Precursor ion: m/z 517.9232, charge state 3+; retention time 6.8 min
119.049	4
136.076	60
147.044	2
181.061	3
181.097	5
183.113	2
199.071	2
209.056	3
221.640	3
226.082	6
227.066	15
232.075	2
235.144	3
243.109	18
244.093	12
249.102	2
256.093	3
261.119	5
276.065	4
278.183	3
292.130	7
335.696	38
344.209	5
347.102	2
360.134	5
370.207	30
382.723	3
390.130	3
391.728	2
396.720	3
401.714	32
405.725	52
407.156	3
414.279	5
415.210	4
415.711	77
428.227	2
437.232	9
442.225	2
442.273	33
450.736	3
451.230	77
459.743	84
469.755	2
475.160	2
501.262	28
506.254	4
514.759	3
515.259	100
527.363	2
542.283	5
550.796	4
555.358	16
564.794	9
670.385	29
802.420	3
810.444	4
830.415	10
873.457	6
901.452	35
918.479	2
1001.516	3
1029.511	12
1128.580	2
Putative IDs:
#1 (+304.21)-HIDC(+57.02)AQVYQN - confident
Modifications: a TMTpro tag on the N-terminus and carbamidomethylation on C4
Molecular formula: C60[13C]7H103N17[15N]2O21S
Calculated mass: 1550.7472 Da
Explained intensity: 64%
Cleavages seen: 8 of 9
Source protein: Aldo-keto reductase family 1 member B1 (Akr1b1, P45376)
Neutral mass: 1550.748 Da
Order not shown by the fragments: Q9-N10
Fragment ions: 136.076 [Imm-Y], 221.640 [b1^2], 232.075 [internal C(+57.02)A], 243.109 [y2-H2O], 244.093 [y2-NH3], 261.119 [y2], 276.065 [internal DC(+57.02)], 278.183 [b2^2], 292.130 [internal YQ], 335.696 [b3^2], 347.102 [internal DC(+57.02)A], 360.134 [internal C(+57.02)AQ], 407.156 [y3-NH3], 414.279 [a1], 415.711 [b4^2], 442.225 [b5-H2O^2], 442.273 [b1], 451.230 [b5^2], 475.160 [internal DC(+57.02)AQ], 506.254 [b6-H2O^2], 515.259 [b6^2], 527.363 [a2], 555.358 [b2], 564.794 [b7^2], 670.385 [b3], 802.420 [a4], 830.415 [b4], 873.457 [a5], 901.452 [b5], 1001.516 [a6], 1029.511 [b6], 1128.580 [b7]

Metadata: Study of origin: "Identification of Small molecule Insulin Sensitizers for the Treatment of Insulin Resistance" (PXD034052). Material from Mus musculus was analysed. Reduction, alkylation, SP3 cleanup, trypsin/Lys-C digestion, TMTpro-16plex labelling, pooling, basic pH reverse-phase fractionation (24 fractions, 12 analysed), stage-tip desalting, LC-MS/MS on Orbitrap Eclipse. Sample conditions: multiplex: pooled TMTpro-16plex channels of mixed experimental conditions. For digestion, trypsin was used. Spectra from Orbitrap Eclipse, fragmentation method HCD.